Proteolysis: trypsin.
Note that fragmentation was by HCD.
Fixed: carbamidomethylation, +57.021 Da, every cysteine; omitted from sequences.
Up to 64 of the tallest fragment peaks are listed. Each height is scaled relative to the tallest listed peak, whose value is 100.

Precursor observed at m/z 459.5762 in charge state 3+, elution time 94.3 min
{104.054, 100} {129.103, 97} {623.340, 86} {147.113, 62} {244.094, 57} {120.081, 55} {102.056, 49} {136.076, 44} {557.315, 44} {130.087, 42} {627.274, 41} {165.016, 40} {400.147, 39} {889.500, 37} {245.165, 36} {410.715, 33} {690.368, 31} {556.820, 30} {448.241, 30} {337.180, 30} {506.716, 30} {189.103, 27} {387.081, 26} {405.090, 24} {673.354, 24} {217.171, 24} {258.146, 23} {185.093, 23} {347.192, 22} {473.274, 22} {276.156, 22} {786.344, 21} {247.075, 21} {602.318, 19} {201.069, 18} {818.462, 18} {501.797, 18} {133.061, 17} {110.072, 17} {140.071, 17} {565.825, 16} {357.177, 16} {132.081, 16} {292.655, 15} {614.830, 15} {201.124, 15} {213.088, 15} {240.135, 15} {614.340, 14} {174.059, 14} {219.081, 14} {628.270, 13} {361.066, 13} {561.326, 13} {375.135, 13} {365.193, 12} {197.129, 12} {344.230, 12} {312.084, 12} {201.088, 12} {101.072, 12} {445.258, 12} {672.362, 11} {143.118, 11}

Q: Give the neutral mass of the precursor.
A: Neutral mass = 3 × (m/z − 1.00728) = 1375.707 Da.

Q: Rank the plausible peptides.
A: MDQLAKELTAEK, probability 0.99

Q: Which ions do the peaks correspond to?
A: 104.05 immonium M, 129.10 y1-H2O, 623.34 y11^2, 147.11 y1, 244.09 int. DQ, 102.06 immonium E, 557.32 y10-NH3^2, 130.09 y1-NH3, 889.50 y8, 690.37 y6, 556.82 y10-H2O^2, 448.24 y4, 258.15 y2-H2O, 347.19 y3, 276.16 y2, 247.08 b2, 818.46 y7, 501.80 y9^2, 565.83 y10^2, 357.18 int. DQL, 614.83 y11-NH3^2, 219.08 a2, 561.33 y5, 375.14 b3, 201.09 int. AE, 101.07 immonium Q, 445.26 y8^2, 672.36 y6-H2O

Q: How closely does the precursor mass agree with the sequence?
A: Error +3.7 ppm vs. calculated m/z 459.5745.

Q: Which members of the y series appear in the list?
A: y1, y2, y3, y4, y5, y6, y7, y8, y9, y10 and y11.

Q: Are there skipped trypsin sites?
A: Yes, 1: after K6.

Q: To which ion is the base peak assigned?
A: For m/z 104.054, the assignment is immonium M: the immonium ion of methionine.